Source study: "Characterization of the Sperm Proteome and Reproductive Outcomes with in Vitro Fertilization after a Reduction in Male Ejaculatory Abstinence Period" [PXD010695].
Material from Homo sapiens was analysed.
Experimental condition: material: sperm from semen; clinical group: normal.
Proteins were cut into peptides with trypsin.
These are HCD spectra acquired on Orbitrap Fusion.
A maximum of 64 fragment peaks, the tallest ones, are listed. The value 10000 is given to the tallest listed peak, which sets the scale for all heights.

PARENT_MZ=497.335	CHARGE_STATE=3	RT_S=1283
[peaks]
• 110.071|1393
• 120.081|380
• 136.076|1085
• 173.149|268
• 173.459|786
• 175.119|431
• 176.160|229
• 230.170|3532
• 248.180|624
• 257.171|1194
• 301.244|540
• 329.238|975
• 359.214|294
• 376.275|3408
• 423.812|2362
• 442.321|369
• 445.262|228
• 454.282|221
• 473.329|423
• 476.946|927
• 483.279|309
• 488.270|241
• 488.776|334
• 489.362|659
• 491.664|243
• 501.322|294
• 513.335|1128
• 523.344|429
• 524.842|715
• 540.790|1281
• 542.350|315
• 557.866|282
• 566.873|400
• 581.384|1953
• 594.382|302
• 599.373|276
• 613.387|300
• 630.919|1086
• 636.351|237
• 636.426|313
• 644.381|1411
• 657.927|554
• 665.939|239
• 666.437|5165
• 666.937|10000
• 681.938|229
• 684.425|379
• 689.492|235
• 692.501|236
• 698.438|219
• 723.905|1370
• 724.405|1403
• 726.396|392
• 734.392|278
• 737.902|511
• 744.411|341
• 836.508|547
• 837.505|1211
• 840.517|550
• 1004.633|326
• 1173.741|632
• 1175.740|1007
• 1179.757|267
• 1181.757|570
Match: (+229.16)-VLSDK(+229.16)LK(+229.16) (confidence 98%)
PTMs: a TMT 6/10/11-plex tag on the N-terminus, a TMT 6/10/11-plex tag on K5 and a TMT 6/10/11-plex tag on K7 | Chemical formula: C60[13C]12H127N12[15N]3O17 | Monoisotopic mass: 1488.9848 Da | Bond coverage: 5 of 6 | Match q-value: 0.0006 | Protein's organism: Homo sapiens | Observed mass: 1488.983 Da
Annotation: whole tag = 230.170, a1 = 301.244, b1 = 329.238, y1 = 376.275, y3^2+ = 423.812, b2 = 442.321, y2 = 489.362, precursor-17^3+ = 491.664, b5^2+ = 501.322, y5^2+ = 524.842, b6^2+ = 557.866, y6^2+ = 581.384, b4 = 644.381